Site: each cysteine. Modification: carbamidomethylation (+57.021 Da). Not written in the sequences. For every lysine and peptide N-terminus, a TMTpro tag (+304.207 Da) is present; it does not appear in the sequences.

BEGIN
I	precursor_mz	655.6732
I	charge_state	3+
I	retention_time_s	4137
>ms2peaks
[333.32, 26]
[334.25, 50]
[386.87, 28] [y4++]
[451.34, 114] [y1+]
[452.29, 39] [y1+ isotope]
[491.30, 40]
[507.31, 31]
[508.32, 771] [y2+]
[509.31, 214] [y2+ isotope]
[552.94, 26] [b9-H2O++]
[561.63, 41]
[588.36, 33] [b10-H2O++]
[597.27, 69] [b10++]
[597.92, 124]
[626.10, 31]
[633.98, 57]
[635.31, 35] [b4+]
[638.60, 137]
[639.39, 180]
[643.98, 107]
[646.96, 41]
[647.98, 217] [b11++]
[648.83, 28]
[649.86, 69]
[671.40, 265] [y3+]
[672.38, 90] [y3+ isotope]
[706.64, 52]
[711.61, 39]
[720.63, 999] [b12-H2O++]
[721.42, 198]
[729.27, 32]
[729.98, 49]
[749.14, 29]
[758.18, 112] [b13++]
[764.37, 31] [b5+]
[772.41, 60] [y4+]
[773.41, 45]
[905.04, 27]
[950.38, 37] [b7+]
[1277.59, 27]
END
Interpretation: SVSGEGEGDATYGK (prob. 0.99)
Elemental formula: C71[13C]14H135N17[15N]4O31
Matched intensity: 68%
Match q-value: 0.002
Source protein: Green fluorescent protein (GFP, P42212)
Precursor neutral mass: 1963.998 Da
Residues whose order the peaks leave open: S1-G4, G6-E7, G8-A10

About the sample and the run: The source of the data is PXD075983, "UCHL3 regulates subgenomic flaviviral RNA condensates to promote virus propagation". Organism of origin: Homo sapiens. Biotin-labelled proteins captured on streptavidin magnetic beads, eluted by boiling, digested, TMT labelled, peptides fractionated; LC-MS/MS on Q Exactive Orbitrap. Experimental condition: strain: HEK293; material: streptavidin pulldown of cell lysate; extract: biotinylated proteins (BASU proximity labelling, streptavidin enrichment); mixed conditions: ZIKV sfRNA-BoxB or control RNA motif, Zika virus or mock infection. Peptides were generated by digestion with trypsin. Spectra from Q Exactive HF, fragmentation method CID. Fragments were measured at unit resolution, so match them within 0.5 m/z.